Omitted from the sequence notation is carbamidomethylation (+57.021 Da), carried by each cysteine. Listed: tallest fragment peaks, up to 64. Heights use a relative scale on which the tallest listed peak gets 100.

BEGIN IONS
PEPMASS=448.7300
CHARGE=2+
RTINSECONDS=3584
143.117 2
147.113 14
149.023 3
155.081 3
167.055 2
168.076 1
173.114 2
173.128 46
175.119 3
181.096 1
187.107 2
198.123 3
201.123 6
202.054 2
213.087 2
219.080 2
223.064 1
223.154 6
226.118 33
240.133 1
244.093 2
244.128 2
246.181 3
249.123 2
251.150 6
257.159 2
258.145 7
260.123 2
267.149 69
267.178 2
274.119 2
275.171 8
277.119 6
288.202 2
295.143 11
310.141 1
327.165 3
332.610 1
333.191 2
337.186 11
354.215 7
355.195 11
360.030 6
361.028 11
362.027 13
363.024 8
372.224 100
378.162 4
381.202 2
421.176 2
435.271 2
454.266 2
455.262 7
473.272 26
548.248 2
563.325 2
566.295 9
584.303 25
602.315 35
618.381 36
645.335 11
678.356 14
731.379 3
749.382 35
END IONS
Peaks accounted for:
y1 147.113
internal-PQ-CO 198.123
internal-PQ 226.118
internal-FE-CO 249.123
y2-H2O 257.159
y2-NH3 258.145
a2 267.149
y2 275.171
internal-FE 277.119
b2 295.143
internal-TPQ 327.165
y3-H2O 354.215
y3-NH3 355.195
y3 372.224
internal-FET 378.162
y4-H2O 455.262
y4 473.272
y5-H2O 584.303
y5 602.315
y6-H2O 731.379
y6 749.382
Leading candidate: FFETPQK
ID confidence: 0.99
Elemental formula: C43H61N9O12
Calculated mass: 895.4440 Da
Mass error: +1.6 ppm
Matched intensity: 63%
Bonds covered: 6 of 6
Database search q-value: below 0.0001
From protein: Mannose-6-phosphate isomerase (B9G79_04660, A0A1Z3N617)
Location: 330-336
Order taken from the database: none

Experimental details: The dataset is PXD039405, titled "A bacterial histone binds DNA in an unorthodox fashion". Proteins were digested with trypsin. MS/MS fragmentation: HCD.